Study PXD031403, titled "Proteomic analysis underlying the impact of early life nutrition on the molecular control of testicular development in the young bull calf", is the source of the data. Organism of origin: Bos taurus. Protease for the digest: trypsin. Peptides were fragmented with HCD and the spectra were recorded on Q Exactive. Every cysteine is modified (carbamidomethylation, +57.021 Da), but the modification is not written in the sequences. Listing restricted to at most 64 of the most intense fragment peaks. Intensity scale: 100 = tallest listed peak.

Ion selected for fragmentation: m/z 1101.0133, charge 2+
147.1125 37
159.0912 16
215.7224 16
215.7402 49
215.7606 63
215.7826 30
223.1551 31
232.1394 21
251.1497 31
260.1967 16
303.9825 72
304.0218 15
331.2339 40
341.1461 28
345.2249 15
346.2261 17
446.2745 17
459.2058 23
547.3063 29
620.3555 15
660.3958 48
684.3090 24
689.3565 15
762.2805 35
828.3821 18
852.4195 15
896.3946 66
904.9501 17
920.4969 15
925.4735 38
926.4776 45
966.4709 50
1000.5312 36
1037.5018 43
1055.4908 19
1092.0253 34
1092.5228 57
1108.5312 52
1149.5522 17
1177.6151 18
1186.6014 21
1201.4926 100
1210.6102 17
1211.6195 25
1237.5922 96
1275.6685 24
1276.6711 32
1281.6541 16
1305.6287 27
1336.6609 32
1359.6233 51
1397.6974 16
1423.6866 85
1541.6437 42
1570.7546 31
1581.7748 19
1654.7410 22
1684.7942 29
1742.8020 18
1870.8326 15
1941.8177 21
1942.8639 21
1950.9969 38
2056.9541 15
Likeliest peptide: (+42.01)-MERPQPDSSMPQDLSEALK
Reliability: 0.99
Lower-ranked matches: none
Share of listed intensity explained: 33%
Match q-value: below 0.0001
Order not fixed by the main ion series: M1-R3, P4-Q5, P6-D7, S8-M10, P11-D13, S15-E16
Assignments: 1201.4926 b10 | 896.3946 b7 | 1092.5228 precursor-NH3(2+) | 660.3958 y6 | 1541.6437 b13 | 331.2339 y3 | 147.1125 y1 | 1000.5312 y9 | 1092.0253 precursor-H2O(2+) | 547.3063 y5 | 341.1461 internal QPD | 1305.6287 y12 | 684.3090 b5 | 459.2058 b3 | 1654.7410 b14 | 1941.8177 b17 | 1742.8020 y16 | 260.1967 y2